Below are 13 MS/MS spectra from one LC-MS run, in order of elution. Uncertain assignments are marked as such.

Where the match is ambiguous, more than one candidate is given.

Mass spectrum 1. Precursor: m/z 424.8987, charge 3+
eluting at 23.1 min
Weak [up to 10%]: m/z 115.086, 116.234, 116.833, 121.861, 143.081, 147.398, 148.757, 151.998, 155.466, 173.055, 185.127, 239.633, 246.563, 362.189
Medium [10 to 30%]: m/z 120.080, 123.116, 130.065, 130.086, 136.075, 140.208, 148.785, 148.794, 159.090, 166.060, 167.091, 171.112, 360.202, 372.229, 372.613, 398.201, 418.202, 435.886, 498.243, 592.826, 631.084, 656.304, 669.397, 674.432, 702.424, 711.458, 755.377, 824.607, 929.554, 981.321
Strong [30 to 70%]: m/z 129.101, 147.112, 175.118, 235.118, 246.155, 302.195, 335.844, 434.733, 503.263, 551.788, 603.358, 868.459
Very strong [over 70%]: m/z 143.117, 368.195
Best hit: GIPHLVTHD(cam)AR
Estimated probability: 0.65
Other contenders: GIPHLVTH(cam)DAR (prob. 0.05); something else (prob. 0.30)
Positional isomers that this scan does not fully resolve.
Neutral mass: 1271.674 Da
Peak identities for the first candidate: 143.12 a2; 171.11 b2; 175.12 y1; 246.16 y2; 335.84 y8+++; 368.20 y9+++; 418.20 y3; 434.73 y7++; 503.26 y8++; 551.79 y9++; 656.30 y5; 755.38 y6; 868.46 y7

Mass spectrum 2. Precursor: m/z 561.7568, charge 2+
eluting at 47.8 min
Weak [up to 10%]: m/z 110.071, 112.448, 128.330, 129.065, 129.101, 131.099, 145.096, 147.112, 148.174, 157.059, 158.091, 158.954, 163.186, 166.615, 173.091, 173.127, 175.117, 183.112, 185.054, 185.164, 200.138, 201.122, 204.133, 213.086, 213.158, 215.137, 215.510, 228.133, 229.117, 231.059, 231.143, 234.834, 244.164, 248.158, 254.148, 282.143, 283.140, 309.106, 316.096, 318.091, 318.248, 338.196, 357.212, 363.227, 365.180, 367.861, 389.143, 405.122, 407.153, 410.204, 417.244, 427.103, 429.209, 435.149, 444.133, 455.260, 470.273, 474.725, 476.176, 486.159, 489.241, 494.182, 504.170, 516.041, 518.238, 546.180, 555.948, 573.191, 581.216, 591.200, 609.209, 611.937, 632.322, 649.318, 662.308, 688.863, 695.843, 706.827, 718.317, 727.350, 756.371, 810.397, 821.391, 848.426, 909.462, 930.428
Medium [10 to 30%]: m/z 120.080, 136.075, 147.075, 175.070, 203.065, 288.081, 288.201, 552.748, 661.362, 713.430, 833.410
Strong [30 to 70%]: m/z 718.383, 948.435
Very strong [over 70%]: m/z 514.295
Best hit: SSDDGFPQ(deam)IR
Estimated probability: 0.99
Calculated mass: 1121.4989 Da
Bonds covered: 9 of 9
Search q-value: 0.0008
Neutral mass: 1121.499 Da
Stretches of unproven order: none
Peak identities: 120.08 imm F; 147.08 a2; 157.06 b2-H2O; 158.09 y1-NH3; 175.07 b2; 175.12 y1; 185.05 int. SD-H2O; 203.07 int. SD; 231.06 int. DD; 288.08 int. DDG; 288.20 y2; 318.09 int. SDD; 405.12 b4; 417.24 y3; 435.15 int. DDGF; 444.13 b5-H2O; 474.73 y8++; 514.30 y4; 518.24 y9++; 552.75 parent-H2O++; 581.22 a6; 591.20 b6-H2O; 609.21 b6; 661.36 y5; 718.38 y6; 833.41 y7; 930.43 y8-H2O; 948.44 y8

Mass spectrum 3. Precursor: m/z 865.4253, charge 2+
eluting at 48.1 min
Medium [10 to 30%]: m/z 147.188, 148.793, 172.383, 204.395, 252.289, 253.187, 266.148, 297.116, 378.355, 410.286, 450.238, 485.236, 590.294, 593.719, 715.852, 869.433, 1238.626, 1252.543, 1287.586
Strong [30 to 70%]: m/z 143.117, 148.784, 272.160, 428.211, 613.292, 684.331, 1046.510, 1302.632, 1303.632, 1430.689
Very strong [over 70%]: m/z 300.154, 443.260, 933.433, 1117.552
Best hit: (cam)-LEQGQAIDDLM(ox)PAQK
Estimated probability: 0.70
Other contenders: something else (prob. 0.30)
Neutral mass: 1728.836 Da
Peak identities: 143.12 a1; 272.16 a2; 300.15 b2; 428.21 b3; 443.26 y4; 485.24 b4; 590.29 y5; 613.29 b5; 684.33 b6; 715.85 y13++; 869.43 y8-CH4SO; 933.43 y8; 1046.51 y9; 1117.55 y10; 1238.63 y12-CH4SO; 1287.59 b11; 1302.63 y12; 1303.63 y12 13C; 1430.69 y13

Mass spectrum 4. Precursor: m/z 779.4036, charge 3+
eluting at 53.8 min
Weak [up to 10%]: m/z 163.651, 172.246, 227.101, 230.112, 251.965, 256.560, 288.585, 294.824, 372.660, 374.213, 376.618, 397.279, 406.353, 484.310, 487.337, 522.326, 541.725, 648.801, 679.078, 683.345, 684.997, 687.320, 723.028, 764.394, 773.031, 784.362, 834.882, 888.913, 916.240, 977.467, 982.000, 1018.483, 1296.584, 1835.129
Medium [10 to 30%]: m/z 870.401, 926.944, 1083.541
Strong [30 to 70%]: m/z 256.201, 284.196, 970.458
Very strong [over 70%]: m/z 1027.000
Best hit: (cam)-ILISLATGHREEGGENLDQAR
Estimated probability: 0.35
Other contenders: something else (prob. 0.65)
Neutral mass: 2335.189 Da
Peak identities: 230.11 int. ATG; 256.20 a2; 284.20 b2; 374.21 y3; 397.28 b3; 484.31 b4; 687.32 y12++; 784.36 y14++; 834.88 y15++; 870.40 y16++; 926.94 y17++; 970.46 y18++; 982.00 b18++; 1018.48 y19-NH3++; 1027.00 y19++; 1083.54 y20++

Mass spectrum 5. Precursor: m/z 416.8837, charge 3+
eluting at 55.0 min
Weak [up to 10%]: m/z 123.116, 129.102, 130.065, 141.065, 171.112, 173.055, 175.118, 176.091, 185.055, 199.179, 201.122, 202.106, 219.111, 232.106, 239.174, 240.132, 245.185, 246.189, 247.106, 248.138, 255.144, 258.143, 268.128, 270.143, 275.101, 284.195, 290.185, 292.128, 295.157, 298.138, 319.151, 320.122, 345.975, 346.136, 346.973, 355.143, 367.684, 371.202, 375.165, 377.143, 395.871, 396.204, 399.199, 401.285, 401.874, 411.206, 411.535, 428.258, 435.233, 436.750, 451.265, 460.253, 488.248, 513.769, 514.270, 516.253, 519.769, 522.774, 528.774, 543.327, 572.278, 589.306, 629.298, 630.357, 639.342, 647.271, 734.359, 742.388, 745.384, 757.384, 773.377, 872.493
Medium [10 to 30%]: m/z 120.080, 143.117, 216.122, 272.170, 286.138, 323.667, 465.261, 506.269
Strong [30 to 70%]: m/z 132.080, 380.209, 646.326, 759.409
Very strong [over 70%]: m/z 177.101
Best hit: not identified
Neutral mass: 1247.629 Da

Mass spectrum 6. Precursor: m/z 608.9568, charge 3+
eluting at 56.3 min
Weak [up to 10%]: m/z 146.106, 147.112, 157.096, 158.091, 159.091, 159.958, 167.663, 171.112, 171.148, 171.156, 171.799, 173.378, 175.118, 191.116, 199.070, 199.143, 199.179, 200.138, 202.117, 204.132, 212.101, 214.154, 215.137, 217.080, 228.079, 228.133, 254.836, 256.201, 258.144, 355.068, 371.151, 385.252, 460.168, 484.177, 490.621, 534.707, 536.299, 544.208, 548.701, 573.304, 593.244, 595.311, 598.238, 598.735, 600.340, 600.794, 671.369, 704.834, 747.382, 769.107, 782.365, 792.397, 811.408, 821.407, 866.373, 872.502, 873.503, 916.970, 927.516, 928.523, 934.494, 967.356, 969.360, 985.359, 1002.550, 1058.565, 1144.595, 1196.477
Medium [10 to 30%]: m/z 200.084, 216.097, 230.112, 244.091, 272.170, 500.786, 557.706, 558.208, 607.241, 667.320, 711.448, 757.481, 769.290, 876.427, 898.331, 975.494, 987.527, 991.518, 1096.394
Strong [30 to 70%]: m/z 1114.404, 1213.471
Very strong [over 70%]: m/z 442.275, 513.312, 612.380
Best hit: GQ(deam)DHC(cam)GIESEVVAGIPR
Estimated probability: 0.90
Calculated mass: 1823.8472 Da
Bonds covered: 10 of 16
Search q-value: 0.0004
Neutral mass: 1823.849 Da
Stretches of unproven order: G1-I7
Peak identities: 158.09 y1-NH3; 171.11 int. GI; 171.15 int. VV-CO; 175.12 y1; 199.07 int. ES-H2O; 199.14 int. VV; 217.08 int. ES; 228.13 int. VAG; 272.17 y2; 385.25 y3; 442.28 y4; 484.18 b9-H2O++; 513.31 y5; 548.70 b10-H2O++; 557.71 b10++; 558.21 b10++ 13C; 598.24 b11-H2O++; 598.74 b11-H2O++ 13C; 607.24 b11++; 612.38 y6; 711.45 y7; 769.29 b7; 898.33 b8; 927.52 y9; 928.52 y9 13C; 967.36 b9-H2O; 985.36 b9; 1096.39 b10-H2O; 1114.40 b10; 1213.47 b11

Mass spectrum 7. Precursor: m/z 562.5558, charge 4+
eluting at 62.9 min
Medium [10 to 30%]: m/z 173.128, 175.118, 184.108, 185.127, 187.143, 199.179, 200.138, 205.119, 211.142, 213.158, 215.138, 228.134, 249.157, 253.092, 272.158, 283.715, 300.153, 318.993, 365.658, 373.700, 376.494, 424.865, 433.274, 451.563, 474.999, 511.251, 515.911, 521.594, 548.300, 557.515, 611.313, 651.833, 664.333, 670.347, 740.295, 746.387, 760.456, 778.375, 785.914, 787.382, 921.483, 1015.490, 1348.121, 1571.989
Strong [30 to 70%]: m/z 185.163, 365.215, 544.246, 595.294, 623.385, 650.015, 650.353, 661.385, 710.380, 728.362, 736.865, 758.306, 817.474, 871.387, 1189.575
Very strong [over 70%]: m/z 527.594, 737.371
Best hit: (cam)-LEAELAAHEPAIQGVLDTGKK
Estimated probability: 0.20
Other contenders: LE(cam)AELAAHEPAIQGVLDTGKK (prob. 0.10); something else (prob. 0.70)
Positional isomers that this scan does not fully resolve.
Neutral mass: 2246.194 Da
Peak identities for the first candidate: 272.16 a2; 300.15 b2; 433.27 y4; 511.25 b9++; 548.30 y5; 595.29 b11++; 650.02 y19+++; 650.35 y19+++ 13C; 651.83 b12++; 661.39 y6; 737.37 b7-H2O; 760.46 y7; 817.47 y8; 1189.58 b11

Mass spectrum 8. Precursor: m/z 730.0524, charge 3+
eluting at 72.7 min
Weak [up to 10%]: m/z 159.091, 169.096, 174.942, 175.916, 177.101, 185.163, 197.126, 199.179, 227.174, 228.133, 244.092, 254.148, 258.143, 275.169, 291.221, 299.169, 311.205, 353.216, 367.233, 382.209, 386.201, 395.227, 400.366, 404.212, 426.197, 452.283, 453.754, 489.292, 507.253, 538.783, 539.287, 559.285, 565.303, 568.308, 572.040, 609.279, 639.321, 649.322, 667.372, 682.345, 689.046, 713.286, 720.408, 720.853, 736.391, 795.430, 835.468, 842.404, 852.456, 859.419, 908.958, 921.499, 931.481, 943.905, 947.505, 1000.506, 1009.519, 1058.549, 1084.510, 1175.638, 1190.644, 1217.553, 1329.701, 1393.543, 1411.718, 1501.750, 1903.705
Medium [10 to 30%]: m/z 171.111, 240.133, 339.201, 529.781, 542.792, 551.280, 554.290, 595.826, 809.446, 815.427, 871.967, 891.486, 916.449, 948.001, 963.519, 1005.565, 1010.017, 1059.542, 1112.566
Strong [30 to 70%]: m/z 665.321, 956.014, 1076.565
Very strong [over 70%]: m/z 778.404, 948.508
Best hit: unidentified
Neutral mass: 2187.135 Da

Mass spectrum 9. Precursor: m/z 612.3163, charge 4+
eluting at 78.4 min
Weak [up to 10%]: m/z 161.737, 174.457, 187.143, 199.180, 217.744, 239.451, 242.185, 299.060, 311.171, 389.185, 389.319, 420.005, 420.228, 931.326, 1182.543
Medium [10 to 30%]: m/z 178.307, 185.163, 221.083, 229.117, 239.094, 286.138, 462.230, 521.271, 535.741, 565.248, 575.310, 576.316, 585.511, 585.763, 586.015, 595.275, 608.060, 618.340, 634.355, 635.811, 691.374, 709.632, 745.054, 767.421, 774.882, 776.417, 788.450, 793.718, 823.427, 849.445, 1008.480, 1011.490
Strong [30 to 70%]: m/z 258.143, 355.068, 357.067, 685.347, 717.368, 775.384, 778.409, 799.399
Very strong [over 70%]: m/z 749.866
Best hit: KAYWQVHLDQ(deam)VEVASGLTLC(cam)K
Estimated probability: 0.65
Other contenders: KAYWQ(deam)VHLDQVEVASGLTLC(cam)K (prob. 0.25)
Positional isomers that this scan does not fully resolve.
Neutral mass: 2445.236 Da
Peak identities for the first candidate: 258.14 int. VAS; 420.23 y3; 521.27 y4; 608.06 parent-NH3++++; 634.36 y5; 635.81 b10++; 685.35 b11++; 691.37 y6; 749.87 b12++; 778.41 y7; 799.40 b13++; 849.45 y8

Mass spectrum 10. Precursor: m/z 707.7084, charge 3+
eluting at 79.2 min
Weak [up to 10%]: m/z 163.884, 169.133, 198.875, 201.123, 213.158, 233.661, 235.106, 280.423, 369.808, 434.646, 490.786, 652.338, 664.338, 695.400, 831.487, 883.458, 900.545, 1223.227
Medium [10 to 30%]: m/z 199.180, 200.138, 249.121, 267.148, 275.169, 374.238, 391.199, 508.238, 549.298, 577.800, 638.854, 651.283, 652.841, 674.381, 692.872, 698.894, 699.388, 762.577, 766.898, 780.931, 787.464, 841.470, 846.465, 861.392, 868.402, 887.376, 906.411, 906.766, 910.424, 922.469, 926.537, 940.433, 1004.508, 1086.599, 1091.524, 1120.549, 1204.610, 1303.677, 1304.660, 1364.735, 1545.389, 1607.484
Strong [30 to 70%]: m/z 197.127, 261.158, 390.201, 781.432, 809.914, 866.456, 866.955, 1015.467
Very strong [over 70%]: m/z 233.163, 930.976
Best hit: LFEISDIVIK(cam)DSNTDVGAK
Estimated probability: 0.70
Other contenders: something else (prob. 0.30)
Neutral mass: 2120.103 Da
Peak identities: 200.14 y2-H2O; 201.12 y2-NH3; 213.16 int. IV; 233.16 a2; 261.16 b2; 275.17 y3; 374.24 y4; 390.20 b3; 652.34 y12++; 652.84 y12++ 13C; 809.91 y15++; 866.46 y16++; 866.96 y16++ 13C; 906.41 y9; 922.47 y17-NH3++; 930.98 y17++; 1004.51 y18++; 1091.52 y10; 1204.61 y11; 1303.68 y12

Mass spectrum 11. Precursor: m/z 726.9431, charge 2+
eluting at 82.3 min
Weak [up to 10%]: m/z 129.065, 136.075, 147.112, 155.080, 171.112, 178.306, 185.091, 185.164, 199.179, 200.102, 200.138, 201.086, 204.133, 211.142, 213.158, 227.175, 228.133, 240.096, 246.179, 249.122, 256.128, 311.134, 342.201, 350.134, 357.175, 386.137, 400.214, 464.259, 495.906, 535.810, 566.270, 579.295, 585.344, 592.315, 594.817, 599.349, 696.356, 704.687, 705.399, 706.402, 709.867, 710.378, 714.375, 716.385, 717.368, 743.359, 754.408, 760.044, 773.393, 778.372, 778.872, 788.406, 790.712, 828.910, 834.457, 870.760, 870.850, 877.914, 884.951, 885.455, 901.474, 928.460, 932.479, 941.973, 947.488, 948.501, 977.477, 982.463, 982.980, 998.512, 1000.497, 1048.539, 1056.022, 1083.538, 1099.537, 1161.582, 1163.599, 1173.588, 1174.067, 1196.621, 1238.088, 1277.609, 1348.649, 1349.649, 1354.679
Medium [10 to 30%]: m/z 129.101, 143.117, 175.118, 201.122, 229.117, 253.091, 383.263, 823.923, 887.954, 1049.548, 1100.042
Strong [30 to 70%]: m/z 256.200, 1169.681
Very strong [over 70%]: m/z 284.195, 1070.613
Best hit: unknown
Neutral mass: 1451.872 Da

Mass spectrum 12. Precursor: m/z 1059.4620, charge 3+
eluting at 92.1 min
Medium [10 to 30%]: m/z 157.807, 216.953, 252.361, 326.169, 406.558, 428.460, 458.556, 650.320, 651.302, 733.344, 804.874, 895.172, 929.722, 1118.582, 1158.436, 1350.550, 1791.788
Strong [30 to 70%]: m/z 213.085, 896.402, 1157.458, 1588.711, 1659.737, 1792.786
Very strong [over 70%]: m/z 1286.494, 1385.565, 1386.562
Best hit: no reliable match
Neutral mass: 3175.364 Da

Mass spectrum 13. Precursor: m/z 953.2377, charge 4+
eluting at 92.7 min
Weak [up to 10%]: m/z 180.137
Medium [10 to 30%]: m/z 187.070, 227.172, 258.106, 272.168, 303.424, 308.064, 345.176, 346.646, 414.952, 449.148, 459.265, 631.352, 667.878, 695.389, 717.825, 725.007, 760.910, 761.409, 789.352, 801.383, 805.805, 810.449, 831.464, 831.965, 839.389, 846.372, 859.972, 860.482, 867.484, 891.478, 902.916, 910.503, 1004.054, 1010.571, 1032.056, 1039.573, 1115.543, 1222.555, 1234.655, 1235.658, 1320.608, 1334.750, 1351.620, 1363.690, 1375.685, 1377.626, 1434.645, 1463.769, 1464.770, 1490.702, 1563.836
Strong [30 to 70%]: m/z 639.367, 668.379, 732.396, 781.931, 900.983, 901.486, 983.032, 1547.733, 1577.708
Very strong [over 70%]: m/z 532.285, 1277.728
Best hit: ILTVEDH(cam)YYEGGIGEAVSSAVVGEPGITVTHLAVNR
Estimated probability: 0.20
Other contenders: ILTVED(cam)HYYEGGIGEAVSSAVVGEPGITVTHLAVNR (prob. 0.05); ILTVEDHYYE(cam)GGIGEAVSSAVVGEPGITVTHLAVNR (prob. 0.05); ILTVE(cam)DHYYEGGIGEAVSSAVVGEPGITVTHLAVNR (prob. 0.05); something else (prob. 0.65)
Positional isomers that this scan does not fully resolve.
Neutral mass: 3808.922 Da
Peak identities for the first candidate: 187.07 int. EG; 227.17 b2; 258.11 int. GEA; 345.18 int. AVSS; 459.27 y4; 639.37 y12++; 717.83 b12++; 732.40 y14++; 781.93 y15++; 810.45 y7; 831.46 y16++; 831.97 y16++ 13C; 901.49 y18-H2O++; 902.92 b16++; 910.50 y18++; 1010.57 y9; 1115.54 b21-H2O++; 1277.73 y12; 1320.61 b10; 1377.63 b11; 1434.65 b12; 1547.73 b13

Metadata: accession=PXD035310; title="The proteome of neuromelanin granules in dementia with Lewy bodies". Material from Homo sapiens was analysed. Exploratory study of the proteome of neuromelanin granules and the surrounding substantia nigra tissue, isolated by laser microdissection from post-mortem brains of dementia with Lewy bodies cases and healthy controls. Global label-free data-dependent proteomics was validated by targeted parallel reaction monitoring. Proteolytic enzyme: trypsin. Instrument: Orbitrap Fusion Lumos (fragmentation by HCD).